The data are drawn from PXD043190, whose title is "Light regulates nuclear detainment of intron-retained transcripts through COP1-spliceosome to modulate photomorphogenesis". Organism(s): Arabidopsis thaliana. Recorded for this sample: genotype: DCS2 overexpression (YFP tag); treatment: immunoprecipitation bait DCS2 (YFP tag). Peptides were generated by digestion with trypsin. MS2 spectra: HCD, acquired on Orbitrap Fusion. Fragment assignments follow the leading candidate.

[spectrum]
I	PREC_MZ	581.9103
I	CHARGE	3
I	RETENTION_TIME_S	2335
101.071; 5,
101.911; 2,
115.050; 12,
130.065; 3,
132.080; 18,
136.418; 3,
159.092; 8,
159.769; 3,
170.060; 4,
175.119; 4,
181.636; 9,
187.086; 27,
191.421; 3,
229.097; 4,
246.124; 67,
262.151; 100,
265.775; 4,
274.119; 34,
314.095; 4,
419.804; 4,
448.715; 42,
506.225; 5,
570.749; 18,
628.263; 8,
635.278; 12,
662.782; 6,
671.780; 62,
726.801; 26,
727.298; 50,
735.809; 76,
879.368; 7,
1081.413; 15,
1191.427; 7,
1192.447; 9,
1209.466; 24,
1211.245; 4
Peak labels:
mz,ion
175.119,y1
262.151,y2
506.225,y4
448.715,y7++
570.749,y9++
628.263,y10++
671.780,y11++
735.809,y12++
274.119,b2
726.801,y12-H2O++
727.298,y12-NH3++
246.124,a2
101.071,Q immonium
159.092,W immonium
Best hit: SWQSDEDFRSEDSR [99%]
Modifications: none | Formula: C71H102N22O30 | Theoretical neutral mass: 1742.7132 Da | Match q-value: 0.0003 | Neutral mass: 1742.709 Da | Residues whose order the peaks leave open: S1-W2, E6-D7, F8-S10, E11-D12